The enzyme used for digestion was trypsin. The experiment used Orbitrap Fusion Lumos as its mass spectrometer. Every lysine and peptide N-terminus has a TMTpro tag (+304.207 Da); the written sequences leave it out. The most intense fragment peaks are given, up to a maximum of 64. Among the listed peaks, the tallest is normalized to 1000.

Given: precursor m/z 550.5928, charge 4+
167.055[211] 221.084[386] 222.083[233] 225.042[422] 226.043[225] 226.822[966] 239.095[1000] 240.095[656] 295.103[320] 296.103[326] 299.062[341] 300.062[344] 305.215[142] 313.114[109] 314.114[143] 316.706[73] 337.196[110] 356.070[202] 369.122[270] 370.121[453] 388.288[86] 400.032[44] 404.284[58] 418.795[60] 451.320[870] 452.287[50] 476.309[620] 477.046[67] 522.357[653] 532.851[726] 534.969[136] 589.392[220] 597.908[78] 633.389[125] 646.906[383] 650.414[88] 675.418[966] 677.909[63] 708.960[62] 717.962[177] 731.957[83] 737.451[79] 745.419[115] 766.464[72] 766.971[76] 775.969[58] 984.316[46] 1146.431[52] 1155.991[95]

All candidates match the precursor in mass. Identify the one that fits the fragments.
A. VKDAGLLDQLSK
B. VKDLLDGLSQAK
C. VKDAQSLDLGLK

The answer is B. How many b and y ions does each candidate match? 4 for A, 12 for B and 4 for C.

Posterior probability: 0.99
Peak identities:
675.418  b7^2
451.320  y1
532.851  b4^2
522.357  y2
476.309  b3^2
646.906  b6^2
589.392  b5^2
305.215  cleaved tag
633.389  y3-17
650.414  y3
731.957  b8^2
737.451  y4
766.971  b9-18^2 iso1
766.464  b9-18^2
418.795  b2^2
404.284  b1